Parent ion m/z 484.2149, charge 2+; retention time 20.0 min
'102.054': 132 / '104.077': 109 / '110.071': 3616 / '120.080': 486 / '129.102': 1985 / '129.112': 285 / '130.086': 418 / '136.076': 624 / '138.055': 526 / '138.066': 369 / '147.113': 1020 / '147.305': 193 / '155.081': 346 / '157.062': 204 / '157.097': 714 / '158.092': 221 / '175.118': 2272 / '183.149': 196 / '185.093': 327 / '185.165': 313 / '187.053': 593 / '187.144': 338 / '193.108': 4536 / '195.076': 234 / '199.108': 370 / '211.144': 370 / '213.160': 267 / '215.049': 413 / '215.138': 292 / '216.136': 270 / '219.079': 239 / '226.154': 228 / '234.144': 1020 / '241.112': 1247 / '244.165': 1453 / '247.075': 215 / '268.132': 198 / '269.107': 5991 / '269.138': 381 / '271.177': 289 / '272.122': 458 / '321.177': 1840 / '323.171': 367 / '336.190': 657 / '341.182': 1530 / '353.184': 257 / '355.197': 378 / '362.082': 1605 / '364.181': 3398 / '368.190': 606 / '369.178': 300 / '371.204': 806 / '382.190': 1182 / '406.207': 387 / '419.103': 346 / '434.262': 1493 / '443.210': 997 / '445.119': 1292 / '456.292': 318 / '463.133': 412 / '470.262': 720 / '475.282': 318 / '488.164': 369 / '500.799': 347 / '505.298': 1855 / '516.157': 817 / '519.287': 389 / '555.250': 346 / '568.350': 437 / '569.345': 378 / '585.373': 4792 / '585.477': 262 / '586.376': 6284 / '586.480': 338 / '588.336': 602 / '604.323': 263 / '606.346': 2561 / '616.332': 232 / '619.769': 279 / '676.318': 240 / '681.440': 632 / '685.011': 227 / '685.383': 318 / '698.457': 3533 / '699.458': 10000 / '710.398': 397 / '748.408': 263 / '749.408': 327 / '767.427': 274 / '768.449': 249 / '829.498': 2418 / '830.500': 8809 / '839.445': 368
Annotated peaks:
- y(1), 147.11
- y(2), 234.14
- y(3), 321.18
- y(4), 434.26
- y(5), 505.30
- y(6), 606.35
- b(2), 215.05
- b(3), 362.08
- b(4), 463.13
- y(1)-H2O, 129.10
- y(1)-NH3, 130.09
- y(2)-H2O, 216.14
- y(6)-H2O, 588.34
- y(7)-H2O²⁺, 368.19
- b(4)-H2O, 445.12
- b(5)-H2O, 516.16
- a(2), 187.05
Candidate: C(pyrocam)AM(ox)TALSSK [moderate]
Neutral mass: 966.415 Da

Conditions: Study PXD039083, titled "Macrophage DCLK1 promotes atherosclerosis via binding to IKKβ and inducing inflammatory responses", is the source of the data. Species: Homo sapiens. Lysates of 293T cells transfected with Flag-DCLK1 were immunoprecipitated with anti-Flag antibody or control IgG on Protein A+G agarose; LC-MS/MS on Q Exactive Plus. Conditions of this sample: strain: HEK293T; material: cell lysate immunoprecipitate; genotype: Flag-DCLK1 overexpression; extract: co-immunoprecipitation. Digested with trypsin. Data were collected with HCD fragmentation on Q Exactive Plus.